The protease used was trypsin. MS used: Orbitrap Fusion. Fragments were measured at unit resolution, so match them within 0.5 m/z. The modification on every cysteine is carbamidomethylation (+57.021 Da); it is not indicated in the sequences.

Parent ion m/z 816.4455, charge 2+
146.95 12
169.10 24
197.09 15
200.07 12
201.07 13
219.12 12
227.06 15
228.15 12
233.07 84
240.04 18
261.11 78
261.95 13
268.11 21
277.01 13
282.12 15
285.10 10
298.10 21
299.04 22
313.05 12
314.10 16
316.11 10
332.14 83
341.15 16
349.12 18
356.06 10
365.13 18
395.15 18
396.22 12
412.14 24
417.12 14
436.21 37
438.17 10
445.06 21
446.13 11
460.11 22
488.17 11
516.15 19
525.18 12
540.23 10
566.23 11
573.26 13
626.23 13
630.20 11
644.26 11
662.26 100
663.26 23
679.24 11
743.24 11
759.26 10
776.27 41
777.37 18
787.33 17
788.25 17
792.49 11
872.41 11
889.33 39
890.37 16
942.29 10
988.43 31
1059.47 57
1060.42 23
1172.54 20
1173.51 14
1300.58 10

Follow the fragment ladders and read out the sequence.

Precursor neutral mass is 1630.876 Da (m/z 816.4455, charge state 2+).

y ladder (C-terminus first), start = water + proton (19.018):
y1 146.95: +127.93 = K/Q
y3 365.13: +218.18 = a mass that would fit A + F, or A + M(+15.99), or M + S
y4 436.21: +71.08 = A
y6 662.26: +226.05 = a mass that would fit E + P, or L/I + L/I
y7 776.27: +114.01 = N
y8 889.33: +113.06 = L/I
y9 988.43: +99.10 = V
y10 1059.47: +71.04 = A
y11 1172.54: +113.07 = L/I
y12 1300.58: +128.04 = K/Q
Last y ion to MH+: 331.30 = a gap (residues unknown)

For the b series, read from the N-terminus and start from a proton (1.007):
b2 261.11: +260.10 = a mass that would fit E + M, or F + L/I, or L/I + M(+15.99), or P + Y
b3 332.14: +71.03 = A
b4 460.11: +127.97 = K/Q
b5 573.26: +113.15 = L/I
b6 644.26: +71.00 = A
b7 743.24: +98.98 = V

These steps get as far as (260.10 Da)A(K/Q)LAVLN(226.05 Da)A(218.18 Da)(K/Q), leaving the gaps open. Read L as L or I.

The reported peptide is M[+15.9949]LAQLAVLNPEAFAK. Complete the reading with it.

M[+15.9949]L weighs 260.119, for the gap of 260.10.
PE weighs 226.095, for the gap of 226.05.
FA weighs 218.106, for the gap of 218.18.
Calculated mass 1630.875 Da; observed 1630.876 Da.

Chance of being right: 0.99
Peaks accounted for: 662.26 is y6 | 233.07 is a2 | 332.14 is b3 | 261.11 is b2 | 1059.47 is y10 | 776.27 is y7 | 889.33 is y8 | 436.21 is y4 | 988.43 is y9 | 1060.42 is y10 13C | 663.26 is y6 13C | 460.11 is b4 | 1172.54 is y11 | 365.13 is y3 | 777.37 is y7 13C | 890.37 is y8 13C | 314.10 is b3-H2O | 1173.51 is y11 13C | 201.07 is y2-NH3 | 573.26 is b5 | 626.23 is b6-H2O | 146.95 is y1 | 200.07 is y2-H2O | 743.24 is b7 | 644.26 is b6 | 1300.58 is y12 | 759.26 is y7-NH3